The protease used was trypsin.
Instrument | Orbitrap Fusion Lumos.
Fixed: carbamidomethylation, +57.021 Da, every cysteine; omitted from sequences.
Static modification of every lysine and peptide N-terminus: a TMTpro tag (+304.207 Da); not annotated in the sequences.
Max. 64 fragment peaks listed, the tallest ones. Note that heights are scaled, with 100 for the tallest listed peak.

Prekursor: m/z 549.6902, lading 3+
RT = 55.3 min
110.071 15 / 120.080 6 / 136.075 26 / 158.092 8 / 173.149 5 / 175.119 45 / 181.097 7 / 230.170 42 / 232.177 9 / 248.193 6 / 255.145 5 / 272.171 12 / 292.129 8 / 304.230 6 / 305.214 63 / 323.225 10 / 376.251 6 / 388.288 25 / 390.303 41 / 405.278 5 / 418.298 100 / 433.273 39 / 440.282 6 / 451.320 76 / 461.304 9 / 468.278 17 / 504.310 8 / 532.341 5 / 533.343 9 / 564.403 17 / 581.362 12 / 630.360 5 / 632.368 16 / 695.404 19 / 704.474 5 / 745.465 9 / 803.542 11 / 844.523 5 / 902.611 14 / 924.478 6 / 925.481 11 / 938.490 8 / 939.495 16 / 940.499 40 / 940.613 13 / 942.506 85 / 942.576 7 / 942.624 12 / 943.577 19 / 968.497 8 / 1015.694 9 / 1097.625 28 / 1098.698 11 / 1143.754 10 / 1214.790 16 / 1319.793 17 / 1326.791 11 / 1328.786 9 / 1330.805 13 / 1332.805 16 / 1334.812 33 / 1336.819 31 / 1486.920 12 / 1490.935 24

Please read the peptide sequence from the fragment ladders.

With m/z 549.6902 and charge 3+, the precursor has a neutral mass of 1646.049 Da.

y-ion ladder, read starting at the C-terminus, from H2O plus a proton (19.018):
y1 175.119: +156.101 = R
y2 272.171: +97.052 = P
y3 704.474: +432.303 = K(+304.21)
y4 803.542: +99.068 = V
y5 902.611: +99.069 = V
y6 1015.694: +113.083 = L/I
y7 1143.754: +128.060 = Q
y8 1214.790: +71.036 = A
Interval from the last y ion to the full peptide (MH+): 432.27 = Q with the terminal +304.21

The b-ion series, read from the N-terminus, with a start of 1.007 (one proton):
b1 433.273: +432.266 = Q with the terminal +304.21
b2 504.310: +71.037 = A
b3 632.368: +128.058 = Q
b5 844.523: +212.155 = a gap, perhaps L/I + V

The peptide that matches is QAQIVVKPR, with a calculated mass of 1646.049 Da. These steps cannot tell L from I.

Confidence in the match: firm, 99%
Identified fragments:
mz,ion
175.119,y1 +R
272.171,y2 +P
704.474,y3 +K
803.542,y4 +V
902.611,y5 +V
1015.694,y6 +I
1143.754,y7 +Q
1214.790,y8 +A
433.273,b1 +Q
504.310,b2 +A
632.368,b3 +Q
844.523,b5 +IV
158.092,y1-NH3
255.145,y2-NH3
405.278,a1
305.214,whole tag